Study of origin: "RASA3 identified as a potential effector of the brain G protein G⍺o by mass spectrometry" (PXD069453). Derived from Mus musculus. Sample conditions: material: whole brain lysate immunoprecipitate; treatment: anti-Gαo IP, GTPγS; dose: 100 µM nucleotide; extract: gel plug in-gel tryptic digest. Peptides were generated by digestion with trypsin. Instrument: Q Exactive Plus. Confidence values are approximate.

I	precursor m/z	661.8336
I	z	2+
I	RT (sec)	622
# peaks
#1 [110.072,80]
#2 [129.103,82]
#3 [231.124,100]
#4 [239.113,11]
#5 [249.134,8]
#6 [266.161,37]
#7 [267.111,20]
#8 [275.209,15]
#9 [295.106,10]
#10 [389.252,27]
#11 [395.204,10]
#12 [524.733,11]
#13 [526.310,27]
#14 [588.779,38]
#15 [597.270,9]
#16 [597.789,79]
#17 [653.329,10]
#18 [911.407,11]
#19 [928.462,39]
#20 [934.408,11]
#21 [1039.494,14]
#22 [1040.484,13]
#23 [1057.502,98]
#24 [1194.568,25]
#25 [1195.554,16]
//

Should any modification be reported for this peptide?
Yes, as follows: oxidation on W4.

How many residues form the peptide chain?
10 residues long.

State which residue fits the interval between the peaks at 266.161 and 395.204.
Delta = 129.043; match: glutamate (E) (residue mass 129.043).

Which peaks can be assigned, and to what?
- y2, 275.21
- y3, 389.25
- y4, 526.31
- y7, 928.46
- y8, 1057.50
- y9, 1194.57
- y9++, 597.79
- b2, 266.16
- b3, 395.20
- b4, 597.27
- b7, 934.41
- b8++, 524.73
- b9++, 588.78
- y1-H2O, 129.10
- y8-H2O, 1039.49
- y8-NH3, 1040.48
- b2-NH3, 249.13
- parent-NH3++, 653.33
- internal HE-CO, 239.11
- internal HE, 267.11
- imm. H, 110.07

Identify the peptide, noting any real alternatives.
KHEW[+15.9949]EAHNKK
P(correct): 0.85

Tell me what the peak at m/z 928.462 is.
m/z 928.462 is due to y7, that is, the last 7 residues (WEAHNKK), charge 1+.

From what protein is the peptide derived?
Spectrin beta chain, non-erythrocytic 1 (Sptbn1, Q62261), residues 2206 to 2215.